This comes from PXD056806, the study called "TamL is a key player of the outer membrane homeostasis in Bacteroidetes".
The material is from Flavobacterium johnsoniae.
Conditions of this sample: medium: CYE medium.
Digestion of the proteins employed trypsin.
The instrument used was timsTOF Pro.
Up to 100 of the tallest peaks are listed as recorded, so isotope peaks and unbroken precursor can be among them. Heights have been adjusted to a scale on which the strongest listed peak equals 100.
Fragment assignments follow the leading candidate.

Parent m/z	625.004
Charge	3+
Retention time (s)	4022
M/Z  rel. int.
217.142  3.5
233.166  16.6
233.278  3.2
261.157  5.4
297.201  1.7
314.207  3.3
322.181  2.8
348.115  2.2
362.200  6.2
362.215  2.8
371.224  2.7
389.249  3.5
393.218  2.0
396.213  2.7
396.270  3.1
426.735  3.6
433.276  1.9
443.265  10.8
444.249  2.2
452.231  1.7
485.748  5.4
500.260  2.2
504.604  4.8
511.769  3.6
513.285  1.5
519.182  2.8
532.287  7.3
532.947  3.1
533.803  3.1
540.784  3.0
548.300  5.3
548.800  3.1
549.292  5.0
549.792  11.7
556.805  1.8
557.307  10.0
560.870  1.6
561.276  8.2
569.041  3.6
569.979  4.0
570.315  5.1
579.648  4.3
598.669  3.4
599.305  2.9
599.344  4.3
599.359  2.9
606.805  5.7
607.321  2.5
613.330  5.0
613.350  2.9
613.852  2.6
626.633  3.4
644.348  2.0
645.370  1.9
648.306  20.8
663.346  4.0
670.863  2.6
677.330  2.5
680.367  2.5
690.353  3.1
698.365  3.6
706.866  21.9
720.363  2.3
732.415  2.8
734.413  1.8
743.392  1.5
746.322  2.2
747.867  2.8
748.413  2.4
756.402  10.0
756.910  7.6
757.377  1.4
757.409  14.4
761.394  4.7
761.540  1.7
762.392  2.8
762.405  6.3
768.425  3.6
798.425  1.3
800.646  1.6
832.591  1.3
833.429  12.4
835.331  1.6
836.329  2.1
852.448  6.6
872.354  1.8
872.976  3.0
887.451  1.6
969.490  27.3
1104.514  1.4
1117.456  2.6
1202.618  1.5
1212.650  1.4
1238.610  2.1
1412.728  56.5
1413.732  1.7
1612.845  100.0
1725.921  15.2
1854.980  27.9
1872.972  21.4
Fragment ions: 561.276 y4 | 648.306 y5 +S | 761.394 y6 +I | 969.490 y8 +HA | 549.292 y9++ +K | 606.805 y10++ +D | 663.346 y11++ +L | 1412.728 y12 +S | 706.866 y12++ | 756.402 y13++ +V | 504.604 y13+++ | 1612.845 y14 +T | 1725.921 y15 +L | 261.157 b2 +FL | 362.200 b3 +T | 548.300 b5 +VS | 556.805 b10++ | 613.350 b11++ +I | 743.392 y6-H2O | 540.784 y9-NH3++ | 698.365 y12-NH3++ | 798.425 y14-NH3++ | 443.265 b4-H2O | 444.249 b8-NH3++ | 233.166 a2 | 314.207 int. LTV | 613.852 b11++ M+1 | 756.910 y13++ M+1 | 762.392 y6 M+1 | 1413.732 y12 M+1
Best candidate: FLTVSLDKHAISWAER
Assignment confidence: confident, 99%
PTMs: none
Elemental formula: C86H133N23O24
Share of listed intensity explained: 56%
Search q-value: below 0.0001
Organism: Flavobacterium johnsoniae
Measured neutral mass: 1871.990 Da
Order not fixed by the main ion series: H9-A10, W13-R16